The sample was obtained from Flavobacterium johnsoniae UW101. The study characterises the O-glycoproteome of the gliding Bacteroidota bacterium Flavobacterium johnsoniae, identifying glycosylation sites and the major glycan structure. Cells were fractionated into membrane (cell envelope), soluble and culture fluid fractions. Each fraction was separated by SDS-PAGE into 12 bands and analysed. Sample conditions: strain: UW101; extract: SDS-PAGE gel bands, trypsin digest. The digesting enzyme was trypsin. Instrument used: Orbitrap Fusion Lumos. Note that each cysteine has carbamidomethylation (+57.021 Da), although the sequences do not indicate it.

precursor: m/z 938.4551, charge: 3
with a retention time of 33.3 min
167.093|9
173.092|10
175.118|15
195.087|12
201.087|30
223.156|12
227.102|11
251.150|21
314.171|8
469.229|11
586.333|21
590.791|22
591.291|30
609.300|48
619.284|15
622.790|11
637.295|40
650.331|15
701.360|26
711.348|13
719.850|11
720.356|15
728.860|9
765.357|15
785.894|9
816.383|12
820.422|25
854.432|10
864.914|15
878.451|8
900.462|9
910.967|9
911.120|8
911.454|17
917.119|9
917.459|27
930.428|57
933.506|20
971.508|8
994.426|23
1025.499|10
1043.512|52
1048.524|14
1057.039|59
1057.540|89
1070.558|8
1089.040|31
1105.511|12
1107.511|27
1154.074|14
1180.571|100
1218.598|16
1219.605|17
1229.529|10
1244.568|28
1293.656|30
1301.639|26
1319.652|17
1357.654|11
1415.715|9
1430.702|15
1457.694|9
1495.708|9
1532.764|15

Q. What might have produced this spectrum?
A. EALEGHPELELTHIHLNDDTVAGM[Oxidation]R, very strong

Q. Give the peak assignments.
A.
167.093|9 none
173.092|10 a(2)
175.118|15 y(1)
195.087|12 none
201.087|30 b(2)
223.156|12 none
227.102|11 none
251.150|21 none
314.171|8 b(3)
469.229|11 internal PELE
586.333|21 y(6)-CH4SO
590.791|22 y(11)-CH4SO++
591.291|30 y(11)-CH4SO++ isotope
609.300|48 a(6)
619.284|15 b(6)-H2O
622.790|11 y(11)++
637.295|40 b(6)
650.331|15 y(6)
701.360|26 y(7)-CH4SO
711.348|13 none
719.850|11 b(13)-H2O++
720.356|15 b(13)-H2O++ isotope
728.860|9 b(13)++
765.357|15 y(7)
785.894|9 none
816.383|12 y(8)-CH4SO
820.422|25 none
854.432|10 none
864.914|15 none
878.451|8 none
900.462|9 none
910.967|9 none
911.120|8 none
911.454|17 none
917.119|9 p-CH4SO+++
917.459|27 none
930.428|57 y(9)-CH4SO
933.506|20 none
971.508|8 none
994.426|23 y(9)
1025.499|10 none
1043.512|52 y(10)-CH4SO
1048.524|14 none
1057.039|59 y(19)-CH4SO++
1057.540|89 y(19)-CH4SO++ isotope
1070.558|8 none
1089.040|31 y(19)++
1105.511|12 b(10)
1107.511|27 y(10)
1154.074|14 none
1180.571|100 y(11)-CH4SO
1218.598|16 b(11)
1219.605|17 b(11) isotope
1229.529|10 none
1244.568|28 y(11)
1293.656|30 y(12)-CH4SO
1301.639|26 b(12)-H2O
1319.652|17 b(12)
1357.654|11 y(12)
1415.715|9 none
1430.702|15 none
1457.694|9 none
1495.708|9 none
1532.764|15 none

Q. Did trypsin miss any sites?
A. No.